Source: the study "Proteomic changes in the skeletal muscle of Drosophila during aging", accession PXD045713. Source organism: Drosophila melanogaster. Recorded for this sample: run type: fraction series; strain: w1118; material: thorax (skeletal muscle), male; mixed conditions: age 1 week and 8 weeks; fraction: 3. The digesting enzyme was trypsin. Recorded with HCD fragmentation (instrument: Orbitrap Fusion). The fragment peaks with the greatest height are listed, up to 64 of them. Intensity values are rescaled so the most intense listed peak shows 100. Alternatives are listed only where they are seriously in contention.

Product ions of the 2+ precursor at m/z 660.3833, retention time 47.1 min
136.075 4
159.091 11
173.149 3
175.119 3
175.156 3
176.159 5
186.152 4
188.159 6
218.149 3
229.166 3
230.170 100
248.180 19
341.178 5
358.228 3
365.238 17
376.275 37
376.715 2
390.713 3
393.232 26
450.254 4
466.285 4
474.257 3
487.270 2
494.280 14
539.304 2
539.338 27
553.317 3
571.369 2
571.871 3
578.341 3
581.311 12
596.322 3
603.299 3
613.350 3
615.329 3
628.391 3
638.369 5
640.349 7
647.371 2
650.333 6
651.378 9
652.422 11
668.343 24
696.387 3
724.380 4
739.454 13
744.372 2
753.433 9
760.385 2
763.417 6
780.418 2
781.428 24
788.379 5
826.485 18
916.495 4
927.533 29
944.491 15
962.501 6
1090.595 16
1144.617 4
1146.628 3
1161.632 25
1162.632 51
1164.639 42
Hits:
  [TMT6plex]-YTSSLYK[TMT6plex] 99%
PTMs: a TMT 6/10/11-plex tag on the N-terminus and a TMT 6/10/11-plex tag on K7
Cleavages seen: 6 of 6
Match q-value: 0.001
Measured neutral mass: 1318.752 Da
Stretches of unproven order: none
Assigned peaks:
mz,ion
376.28,y1
539.34,y2
652.42,y3
739.45,y4
826.49,y5
927.53,y6
393.23,b1
494.28,b2
581.31,b3
668.34,b4
781.43,b5
944.49,b6
650.33,b4-H2O
763.42,b5-H2O
365.24,a1
466.29,a2
553.32,a3
640.35,a4
753.43,a5
916.50,a6
651.38,precursor-H2O^2
136.08,imm. Y
230.17,cleaved tag